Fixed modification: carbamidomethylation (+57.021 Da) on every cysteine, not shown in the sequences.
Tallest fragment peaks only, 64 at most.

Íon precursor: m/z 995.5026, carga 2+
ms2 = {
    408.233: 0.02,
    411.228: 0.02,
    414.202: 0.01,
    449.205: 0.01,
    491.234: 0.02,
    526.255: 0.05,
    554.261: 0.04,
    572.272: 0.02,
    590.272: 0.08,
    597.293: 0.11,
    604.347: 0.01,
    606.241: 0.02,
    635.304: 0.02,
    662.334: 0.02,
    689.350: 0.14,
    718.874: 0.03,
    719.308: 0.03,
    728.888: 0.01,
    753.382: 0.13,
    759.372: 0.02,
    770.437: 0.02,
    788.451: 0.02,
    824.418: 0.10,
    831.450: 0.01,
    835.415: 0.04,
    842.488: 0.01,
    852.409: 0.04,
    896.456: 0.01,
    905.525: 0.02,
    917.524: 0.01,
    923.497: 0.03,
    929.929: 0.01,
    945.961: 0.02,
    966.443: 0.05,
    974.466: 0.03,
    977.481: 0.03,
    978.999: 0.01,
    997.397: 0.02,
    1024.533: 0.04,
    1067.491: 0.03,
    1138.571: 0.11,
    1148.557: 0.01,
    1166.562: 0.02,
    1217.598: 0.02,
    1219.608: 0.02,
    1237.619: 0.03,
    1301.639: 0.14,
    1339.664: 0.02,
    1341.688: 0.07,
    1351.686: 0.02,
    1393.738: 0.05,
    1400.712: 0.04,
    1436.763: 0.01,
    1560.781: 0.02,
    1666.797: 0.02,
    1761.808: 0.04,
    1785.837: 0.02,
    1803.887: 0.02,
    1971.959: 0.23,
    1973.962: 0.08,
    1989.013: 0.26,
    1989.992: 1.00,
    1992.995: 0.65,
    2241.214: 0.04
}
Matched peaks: 411.228 -> y3 | 526.255 -> y4 | 597.293 -> y5 | 753.382 -> y7 | 824.418 -> y8 | 923.497 -> y9 | 1024.533 -> y10 | 1138.571 -> y11 | 1301.639 -> y12 | 1400.712 -> y13 | 1803.887 -> y18 | 945.961 -> y19(2+) | 590.272 -> b7 | 689.350 -> b8 | 852.409 -> b9 | 966.443 -> b10 | 1067.491 -> b11 | 1166.562 -> b12 | 1237.619 -> b13 | 1785.837 -> y18-H2O | 414.202 -> b5-H2O | 572.272 -> b7-H2O | 1148.557 -> b12-H2O | 1219.608 -> b13-H2O | 1989.992 -> precursor | 449.205 -> internal-VADY
Peptide candidates: {"VSSASSAVYNTVAGVADYTK": 0.99}
PTMs: none
Elemental formula: C86H136N22O32
Explained intensity: 53%
Backbone bonds with an ion: 12 of 19
Order taken from the database: S3-A7, G14-V15, Y18-K20

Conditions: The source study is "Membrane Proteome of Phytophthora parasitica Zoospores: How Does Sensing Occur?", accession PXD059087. The sample was taken from Phytophthora nicotianae. Experimental condition: material: zoospore flagella membrane fraction; time: zoospore stage; medium: V8 liquid medium, then 2% water agar for 7 days, zoospores released in water; extract: membrane-enriched (Mem-PER), SDS-PAGE gel band in-gel tryptic digest. The enzyme used for digestion was trypsin. Instrument for these spectra: timsTOF Pro.